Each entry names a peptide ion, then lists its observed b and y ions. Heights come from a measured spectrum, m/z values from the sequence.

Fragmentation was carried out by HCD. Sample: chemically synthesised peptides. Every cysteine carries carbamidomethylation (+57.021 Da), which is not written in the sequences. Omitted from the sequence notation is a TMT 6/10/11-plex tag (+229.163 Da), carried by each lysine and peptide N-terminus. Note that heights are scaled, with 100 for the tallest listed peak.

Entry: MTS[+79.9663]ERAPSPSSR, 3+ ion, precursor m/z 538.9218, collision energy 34
175.1190 = 60 = y1
223.6215 = 5 = y4 2+
262.1510 = 5 = y2
315.6639 = 30 = y6 2+
349.1830 = 4 = y3
351.1825 = 9 = y7 2+
361.2107 = 15 = b1
429.2330 = 73 = y8 2+
446.2358 = 35 = y4
457.7039 = 17 = b5 2+
462.2584 = 6 = b2
493.7543 = 100 = y9 2+
533.2678 = 29 = y5
585.2648 = 4 = b8 2+
630.3206 = 96 = y6
701.3577 = 45 = y7

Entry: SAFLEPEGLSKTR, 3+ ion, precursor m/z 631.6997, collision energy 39
175.1190 = 20 = y1
276.1666 = 4 = y2
317.2022 = 18 = b1
360.7319 = 4 = y4 2+
388.2393 = 32 = b2
417.2740 = 3 = y5 2+
445.7847 = 55 = y6 2+
510.3060 = 2 = y7 2+
535.3077 = 62 = b3
558.8323 = 100 = y8 2+
623.3536 = 8 = y9 2+
633.4245 = 2 = y3
648.3918 = 43 = b4
679.8957 = 5 = y10 2+
720.4565 = 6 = y4
753.4299 = 6 = y11 2+
777.4344 = 49 = b5
788.9484 = 5 = y12 2+
809.4662 = 2 = b11 2+
833.5406 = 1 = y5
859.9901 = 6 = b12 2+
890.5621 = 9 = y6
1003.5298 = 4 = b7
1019.6047 = 3 = y7
1116.6575 = 21 = y8
1245.7001 = 4 = y9
1358.7841 = 1 = y10

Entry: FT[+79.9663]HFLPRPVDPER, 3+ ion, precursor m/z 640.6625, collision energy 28
175.1190 = 13 = y1
377.2386 = 2 = b1
401.2143 = 100 = y3
421.6936 = 1 = b4 2+
483.2618 = 5 = y8 2+
539.8038 = 8 = y9 2+
558.2526 = 3 = b2
604.8126 = 3 = b7 2+
613.3380 = 4 = y10 2+
681.8675 = 14 = y11 2+
760.3867 = 62 = b10 2+
842.3799 = 1 = b4
873.4343 = 3 = b12 2+
955.4641 = 2 = b5

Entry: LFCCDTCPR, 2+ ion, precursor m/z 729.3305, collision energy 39
175.1190 = 13 = y1
272.1717 = 31 = y2
343.2543 = 48 = b1
432.2024 = 10 = y3
490.3227 = 24 = b2
533.2501 = 100 = y4
648.2770 = 5 = y5
650.3533 = 16 = b3
808.3076 = 6 = y6
810.3840 = 5 = b4
925.4109 = 35 = b5
968.3383 = 8 = y7
1026.4586 = 6 = b6
1115.4067 = 17 = y8
1186.4893 = 3 = b7

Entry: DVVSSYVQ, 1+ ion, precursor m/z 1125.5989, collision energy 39
147.0764 = 6 = y1
246.1448 = 2 = y2
345.1971 = 100 = b1
444.2656 = 68 = b2
543.3340 = 34 = b3
630.3660 = 27 = b4
717.3980 = 21 = b5
880.4614 = 4 = b6

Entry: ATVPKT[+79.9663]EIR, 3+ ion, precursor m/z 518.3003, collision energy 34
175.1190 = 32 = y1
288.2030 = 100 = y2
301.2073 = 7 = b1
402.2550 = 11 = b2
417.2456 = 9 = y3
478.3207 = 17 = b5 2+
501.3234 = 19 = b3
633.3490 = 7 = b7 2+
689.8910 = 4 = b8 2+

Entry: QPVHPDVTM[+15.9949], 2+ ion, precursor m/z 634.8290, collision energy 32
166.0532 = 11 = y1
267.1009 = 20 = y2
346.2081 = 16 = b4 2+
358.2288 = 27 = b1
366.1693 = 2 = y3
394.7345 = 1 = b5 2+
452.2479 = 82 = b6 2+
455.2816 = 4 = b2
501.7821 = 33 = b7 2+
552.3060 = 16 = b8 2+
554.3500 = 44 = b3
578.2490 = 36 = y5
691.4089 = 100 = b4
715.3079 = 3 = y6
903.4886 = 11 = b6
911.4291 = 4 = y8
1002.5570 = 6 = b7

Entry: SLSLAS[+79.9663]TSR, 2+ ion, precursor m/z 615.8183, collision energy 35
175.1190 = 100 = y1
262.1510 = 13 = y2
317.2022 = 41 = b1
363.1987 = 24 = y3
430.2863 = 30 = b2
517.3184 = 43 = b3
630.4024 = 43 = b4
701.4395 = 21 = b5

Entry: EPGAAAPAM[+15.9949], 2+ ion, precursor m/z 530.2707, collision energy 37
166.0532 = 49 = y1
237.0903 = 30 = y2
334.1431 = 54 = y3
359.2128 = 47 = b1
405.1802 = 4 = y4
456.2656 = 3 = b2
513.2870 = 7 = b3
584.3242 = 48 = b4
655.3613 = 100 = b5
726.3984 = 72 = b6
823.4511 = 3 = b7
894.4882 = 5 = b8

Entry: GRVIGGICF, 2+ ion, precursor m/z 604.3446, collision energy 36
166.0863 = 39 = y1
287.1917 = 5 = b1
326.1169 = 100 = y2
328.2263 = 5 = b4 2+
356.7370 = 9 = b5 2+
385.2477 = 67 = b6 2+
441.7898 = 33 = b7 2+
443.2928 = 14 = b2
521.8051 = 67 = b8 2+
655.4453 = 9 = b4
712.4667 = 7 = b5
769.4882 = 65 = b6
882.5723 = 49 = b7
1042.6029 = 5 = b8

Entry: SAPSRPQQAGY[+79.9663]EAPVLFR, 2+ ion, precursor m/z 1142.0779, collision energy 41
175.1190 = 100 = y1
317.2022 = 68 = b1
322.1874 = 31 = y2
388.2393 = 78 = b2
435.2714 = 27 = y3
534.3398 = 9 = y4
572.3242 = 7 = b4
605.3305 = 7 = b10 2+
631.3926 = 39 = y5
702.4297 = 45 = y6
726.8453 = 8 = b11 2+
728.4252 = 27 = b5
791.3666 = 36 = b12 2+
826.8852 = 25 = b13 2+
831.4723 = 7 = y7
924.9458 = 12 = b15 2+
953.5366 = 7 = b7
1081.5952 = 8 = b8
1202.5605 = 10 = y10
1555.7305 = 19 = y13